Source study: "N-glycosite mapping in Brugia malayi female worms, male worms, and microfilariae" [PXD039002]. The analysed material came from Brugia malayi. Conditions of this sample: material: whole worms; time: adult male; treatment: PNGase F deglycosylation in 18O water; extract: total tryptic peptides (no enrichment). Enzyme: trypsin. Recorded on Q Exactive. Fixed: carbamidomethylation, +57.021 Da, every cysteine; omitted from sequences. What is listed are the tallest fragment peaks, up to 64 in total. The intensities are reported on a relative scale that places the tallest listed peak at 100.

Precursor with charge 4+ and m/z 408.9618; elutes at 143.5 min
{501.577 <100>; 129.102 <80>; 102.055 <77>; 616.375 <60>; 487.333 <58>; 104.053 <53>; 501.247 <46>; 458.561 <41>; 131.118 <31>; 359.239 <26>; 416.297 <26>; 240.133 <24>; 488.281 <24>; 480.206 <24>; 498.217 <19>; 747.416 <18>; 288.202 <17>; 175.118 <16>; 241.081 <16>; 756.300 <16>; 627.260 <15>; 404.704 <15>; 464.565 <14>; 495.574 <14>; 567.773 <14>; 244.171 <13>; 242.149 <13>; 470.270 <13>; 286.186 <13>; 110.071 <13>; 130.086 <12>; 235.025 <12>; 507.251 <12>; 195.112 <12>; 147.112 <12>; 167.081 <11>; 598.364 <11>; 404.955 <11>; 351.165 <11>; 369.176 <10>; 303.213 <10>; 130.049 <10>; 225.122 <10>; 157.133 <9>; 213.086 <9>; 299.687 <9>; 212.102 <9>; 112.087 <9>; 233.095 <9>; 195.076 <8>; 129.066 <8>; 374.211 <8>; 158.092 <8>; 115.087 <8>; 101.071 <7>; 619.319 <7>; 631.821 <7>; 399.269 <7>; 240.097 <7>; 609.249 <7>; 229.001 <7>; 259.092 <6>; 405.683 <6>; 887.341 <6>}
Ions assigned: 101.071 Q immonium, 102.055 E immonium, 104.053 M immonium, 112.087 R-NH3 immonium, 129.102 y1-H2O, 130.086 y1-NH3, 147.112 y1, 225.122 b2-NH3, 242.149 b2, 244.171 y4++, 286.186 y2-NH3, 299.687 y5-H2O++, 303.213 y2, 374.211 y6++, 399.269 y3-NH3, 404.704 prec-NH3++++, 404.955 prec-NH3++++ isotope, 416.297 y3, 464.565 y11+++, 470.270 EALR internal, 487.333 y4, 507.251 y12+++, 567.773 y9++, 598.364 y5-H2O, 616.375 y5, 631.821 y10++, 747.416 y6
Proposed sequence: LQEKEEEMEALRK, 99%
Modifications: none
Mass error: -0.5 ppm
Matched intensity: 49%
Cleavages seen: 10 of 12
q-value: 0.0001
Order not shown by the fragments: none